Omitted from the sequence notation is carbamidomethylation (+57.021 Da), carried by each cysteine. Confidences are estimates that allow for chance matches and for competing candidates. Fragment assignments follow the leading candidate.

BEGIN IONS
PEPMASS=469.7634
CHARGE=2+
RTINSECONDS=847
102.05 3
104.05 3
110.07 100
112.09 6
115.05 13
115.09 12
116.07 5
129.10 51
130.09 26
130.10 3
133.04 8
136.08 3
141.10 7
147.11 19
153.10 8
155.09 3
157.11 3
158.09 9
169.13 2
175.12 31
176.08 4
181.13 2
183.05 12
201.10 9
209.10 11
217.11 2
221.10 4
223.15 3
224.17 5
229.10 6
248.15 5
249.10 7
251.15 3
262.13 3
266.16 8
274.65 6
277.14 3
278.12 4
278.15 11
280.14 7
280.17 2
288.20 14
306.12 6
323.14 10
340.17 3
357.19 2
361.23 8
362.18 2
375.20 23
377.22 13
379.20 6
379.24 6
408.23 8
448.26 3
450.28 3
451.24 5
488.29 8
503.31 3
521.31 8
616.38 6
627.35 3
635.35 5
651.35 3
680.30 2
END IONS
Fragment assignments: y(1) +K (147.11); y(2) +M (278.15); y(3) +P (375.20); y(4) +L (488.29); y(5) +K (616.38); y(6)++ +H (377.22); b(1) +(+43.01)-A (115.05); b(3) +AH (323.14); b(4) +K (451.24); y(1)-H2O (129.10); y(1)-NH3 (130.09); y(3)-H2O (357.19); a(2) (158.09); internal PM-CO (201.10); internal AH (209.10); internal PM (229.10); internal HK (266.16); internal HKL (379.24); internal AHKL (450.28); imm. M (104.05); imm. H (110.07)
Putative peptide: (+43.01)-AAHKLPMK
ID confidence: 85%
Other possibilities: something else (prob. 15%)
Modifications: carbamylation on the N-terminus | Elemental formula: C41H71N13O10S | Backbone bonds with an ion: 7 of 7 | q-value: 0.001 | From protein: Large ribosomal subunit protein uL16 (rplP, Q9L0D3) | Protein's organism: Streptomyces coelicolor | Measured neutral mass: 937.512 Da

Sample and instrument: Sample organism: Streptomyces coelicolor A3(2). The study tests whether the antibiotic-responsive transcription factor WblC (WhiB7) changes the protein composition of ribosomes during tetracycline stress in Streptomyces coelicolor. 70S ribosome fractions from untreated wild type, tetracycline-treated wild type and tetracycline-treated ΔwblC cells were compared by label-free quantitative proteomics. Conditions of this sample: strain: A3(2); material: 70S ribosome fraction; genotype: wblC deletion mutant; treatment: tetracycline; dose: 0.25 µg/ml; time: 2 h. The protease here was trypsin. Spectra were recorded on Q Exactive using HCD fragmentation.